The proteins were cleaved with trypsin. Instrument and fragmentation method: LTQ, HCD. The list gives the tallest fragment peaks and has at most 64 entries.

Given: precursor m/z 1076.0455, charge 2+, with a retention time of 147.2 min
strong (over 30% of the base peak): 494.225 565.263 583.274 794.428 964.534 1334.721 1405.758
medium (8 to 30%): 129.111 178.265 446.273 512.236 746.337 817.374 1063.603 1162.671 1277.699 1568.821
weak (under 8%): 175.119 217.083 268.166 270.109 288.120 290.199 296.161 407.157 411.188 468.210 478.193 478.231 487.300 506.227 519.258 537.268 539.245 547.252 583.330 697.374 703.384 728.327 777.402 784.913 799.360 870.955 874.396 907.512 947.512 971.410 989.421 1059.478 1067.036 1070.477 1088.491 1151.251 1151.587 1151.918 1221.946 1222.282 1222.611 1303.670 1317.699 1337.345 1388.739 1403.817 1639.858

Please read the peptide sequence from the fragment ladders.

Precursor m/z = 1076.0455, charge = 2+, neutral mass = 2150.076 Da.

y ions: C-terminus first, starting mass water plus a proton (19.018):
y1 175.119: +156.101 = R
y? 446.273: +271.154 = a stretch that the mass alone does not identify
y? 583.330: +137.057 = H
y? 697.374: +114.044 = N
y? 794.428: +97.054 = P
y? 907.512: +113.084 = L/I
y? 964.534: +57.022 = G
y? 1063.603: +99.069 = V
y? 1162.671: +99.068 = V
y? 1277.699: +115.028 = D
y? 1334.721: +57.022 = G
y? 1405.758: +71.037 = A
y? 1568.821: +163.063 = Y
y? 1639.858: +71.037 = A
Final y -> MH+: 511.23 = a stretch that the mass alone does not identify

The b series goes from the N-terminus, and its starting value is a proton (1.007):
b? 296.161: +295.154 = a stretch that the mass alone does not identify
b? 411.188: +115.027 = D
b? 512.236: +101.048 = T
b? 583.274: +71.038 = A
b? 746.337: +163.063 = Y
b? 817.374: +71.037 = A
b? 874.396: +57.022 = G
b? 989.421: +115.025 = D
b? 1088.491: +99.070 = V

What the steps support is [295.154]DTAYAGDVVGLPNH[271.154]R; they leave the rest open. Leu and Ile weigh the same, so both are written L.

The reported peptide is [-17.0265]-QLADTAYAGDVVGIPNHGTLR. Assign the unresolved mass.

295.154 = [-17.0265]-QLA (calculated 295.153)
271.154 = GTL (calculated 271.153)
Total: 2150.076 Da calculated, 2150.076 Da from the precursor.

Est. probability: 99%
Ions assigned: 175.12 -> y1 +R; 446.27 -> y4 +GTL; 583.33 -> y5 +H; 697.37 -> y6 +N; 794.43 -> y7 +P; 907.51 -> y8 +I; 964.53 -> y9 +G; 1063.60 -> y10 +V; 1162.67 -> y11 +V; 1277.70 -> y12 +D; 1334.72 -> y13 +G; 1405.76 -> y14 +A; 703.38 -> y14++; 1568.82 -> y15 +Y; 784.91 -> y15++; 1639.86 -> y16 +A; 870.96 -> y17++ +T; 296.16 -> b3 +[-17.0265]-QLA; 411.19 -> b4 +D; 512.24 -> b5 +T; 583.27 -> b6 +A; 746.34 -> b7 +Y; 817.37 -> b8 +A; 874.40 -> b9 +G; 989.42 -> b10 +D; 1088.49 -> b11 +V; 777.40 -> y7-NH3; 947.51 -> y9-NH3; 1317.70 -> y13-NH3; 1388.74 -> y14-NH3; 494.23 -> b5-H2O; 565.26 -> b6-H2O; 728.33 -> b7-H2O; 799.36 -> b8-H2O; 971.41 -> b10-H2O; 1070.48 -> b11-H2O; 268.17 -> a3; 1067.04 -> prec-H2O++; 217.08 -> int DT; 270.11 -> int ADT-H2O; 288.12 -> int ADT; 407.16 -> int YAGD